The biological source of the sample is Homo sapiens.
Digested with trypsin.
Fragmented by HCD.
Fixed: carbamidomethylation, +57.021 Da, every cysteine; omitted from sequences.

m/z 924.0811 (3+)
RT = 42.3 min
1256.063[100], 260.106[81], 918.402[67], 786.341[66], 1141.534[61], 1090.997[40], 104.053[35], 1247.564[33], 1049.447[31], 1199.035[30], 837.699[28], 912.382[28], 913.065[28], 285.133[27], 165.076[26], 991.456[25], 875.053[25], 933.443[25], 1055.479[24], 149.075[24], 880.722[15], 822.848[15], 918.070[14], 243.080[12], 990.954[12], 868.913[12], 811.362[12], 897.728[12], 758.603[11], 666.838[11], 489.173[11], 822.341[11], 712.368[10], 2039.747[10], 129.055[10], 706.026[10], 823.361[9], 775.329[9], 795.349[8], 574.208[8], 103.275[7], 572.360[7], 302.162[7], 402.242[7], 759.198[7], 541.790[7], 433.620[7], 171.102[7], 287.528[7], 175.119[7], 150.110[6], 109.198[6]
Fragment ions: [(1256.063, "y21^2+"), (260.106, "b2"), (918.402, "precursor-NH3^3+"), (1090.997, "y18^2+"), (104.053, "Imm-M"), (1199.035, "y20^2+"), (991.456, "y16^2+ isotope"), (933.443, "y15^2+"), (1055.479, "y17^2+"), (918.070, "precursor-H2O^3+"), (243.080, "b2-NH3"), (990.954, "y16^2+"), (489.173, "b4"), (175.119, "y1")]
Top candidate: MQNDTAEN[+0.9840]ETTEKEEKSESRQER (90%)
Mods: deamidation on N8 | Calculated mass: 2769.1995 Da | Explained intensity: 44% | Cleavages seen: 8 of 22